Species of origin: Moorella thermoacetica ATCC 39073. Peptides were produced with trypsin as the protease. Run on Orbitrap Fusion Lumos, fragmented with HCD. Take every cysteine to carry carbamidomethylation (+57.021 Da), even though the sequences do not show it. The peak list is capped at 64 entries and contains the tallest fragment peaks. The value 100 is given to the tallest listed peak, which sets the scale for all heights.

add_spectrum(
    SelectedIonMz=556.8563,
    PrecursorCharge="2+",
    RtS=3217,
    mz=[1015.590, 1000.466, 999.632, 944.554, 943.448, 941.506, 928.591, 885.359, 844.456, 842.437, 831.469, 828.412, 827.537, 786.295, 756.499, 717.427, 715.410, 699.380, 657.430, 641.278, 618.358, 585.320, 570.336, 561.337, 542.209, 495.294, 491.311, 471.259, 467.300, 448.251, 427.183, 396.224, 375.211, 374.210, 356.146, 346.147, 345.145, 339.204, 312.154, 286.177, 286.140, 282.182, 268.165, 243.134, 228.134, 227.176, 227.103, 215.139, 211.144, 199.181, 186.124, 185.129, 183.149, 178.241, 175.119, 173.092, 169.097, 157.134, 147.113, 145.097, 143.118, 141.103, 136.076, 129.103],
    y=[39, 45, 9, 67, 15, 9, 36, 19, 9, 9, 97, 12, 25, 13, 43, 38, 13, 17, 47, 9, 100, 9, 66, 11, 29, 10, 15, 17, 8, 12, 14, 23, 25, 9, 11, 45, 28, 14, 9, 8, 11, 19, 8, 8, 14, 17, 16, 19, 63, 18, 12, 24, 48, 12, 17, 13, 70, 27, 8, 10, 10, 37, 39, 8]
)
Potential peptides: {"LATAVVQVALK": "99%"}
Precursor error: +1.4 ppm
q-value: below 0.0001
Observed mass: 1111.698 Da
Stretches of unproven order: L1-A2, V6-L10
Annotation: {"y1": 147.113, "y6": 657.430, "y7": 756.499, "y8": 827.537, "y9": 928.591, "b2": 185.129, "b3": 286.177, "y1-18": 129.103, "y10-18^2": 491.311, "b3-18": 268.165, "b4-18": 339.204, "a2": 157.134}